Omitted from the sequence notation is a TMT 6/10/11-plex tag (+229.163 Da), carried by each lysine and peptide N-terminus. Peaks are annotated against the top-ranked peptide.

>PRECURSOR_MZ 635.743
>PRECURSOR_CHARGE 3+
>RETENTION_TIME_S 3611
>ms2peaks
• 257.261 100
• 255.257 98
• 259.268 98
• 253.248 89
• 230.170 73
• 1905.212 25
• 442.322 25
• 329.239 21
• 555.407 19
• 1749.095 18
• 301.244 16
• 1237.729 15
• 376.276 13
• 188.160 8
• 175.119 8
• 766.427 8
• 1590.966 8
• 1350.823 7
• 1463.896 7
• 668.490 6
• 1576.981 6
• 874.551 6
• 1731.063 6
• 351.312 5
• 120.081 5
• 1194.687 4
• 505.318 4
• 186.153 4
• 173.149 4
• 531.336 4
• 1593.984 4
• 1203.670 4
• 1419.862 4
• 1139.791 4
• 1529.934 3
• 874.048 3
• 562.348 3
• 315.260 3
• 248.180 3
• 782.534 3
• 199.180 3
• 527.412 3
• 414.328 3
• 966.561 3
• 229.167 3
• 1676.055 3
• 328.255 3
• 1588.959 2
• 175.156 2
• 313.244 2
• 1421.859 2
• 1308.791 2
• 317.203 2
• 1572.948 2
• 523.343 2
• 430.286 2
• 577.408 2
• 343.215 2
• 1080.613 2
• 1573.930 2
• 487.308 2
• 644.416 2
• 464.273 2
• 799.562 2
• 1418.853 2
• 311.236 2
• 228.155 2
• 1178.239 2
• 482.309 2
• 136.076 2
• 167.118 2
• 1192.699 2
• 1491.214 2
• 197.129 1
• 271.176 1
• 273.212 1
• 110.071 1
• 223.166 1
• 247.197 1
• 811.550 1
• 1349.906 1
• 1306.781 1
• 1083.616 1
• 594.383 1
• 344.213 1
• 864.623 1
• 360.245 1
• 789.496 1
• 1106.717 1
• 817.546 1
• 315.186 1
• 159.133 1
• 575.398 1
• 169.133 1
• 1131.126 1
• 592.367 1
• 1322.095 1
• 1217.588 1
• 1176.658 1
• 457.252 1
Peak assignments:
m/z 120.081: Imm-F
m/z 230.170: cleaved tag
m/z 301.244: a(1)
m/z 329.239: b(1)
m/z 376.276: y(1)
m/z 414.328: a(2)
m/z 442.322: b(2)
m/z 487.308: y(2)-18
m/z 505.318: y(2)
m/z 527.412: a(3)
m/z 555.407: b(3)
m/z 562.348: y(5)^2+
m/z 668.490: b(4)
m/z 766.427: y(4)
m/z 782.534: b(5)
m/z 1139.791: b(6)
m/z 1237.729: y(6)
m/z 1350.823: y(7)
m/z 1463.896: y(8)
m/z 1529.934: b(9)
m/z 1576.981: y(9)
m/z 1905.212: precursor
Candidate peptides:
#1 VLILNKFNEK 99%
Modified residues: only the fixed ones
Formula: C81[13C]12H156N17[15N]3O21
Monoisotopic mass: 1904.2068 Da
Intensity explained: 32%
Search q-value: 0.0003
Taxon: Pisum sativum
Order not shown by the fragments: F7-N8

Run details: The biological source of the sample is Lathyrus oleraceus subsp. oleraceus. Proteins were digested with trypsin. Data were collected on Q Exactive.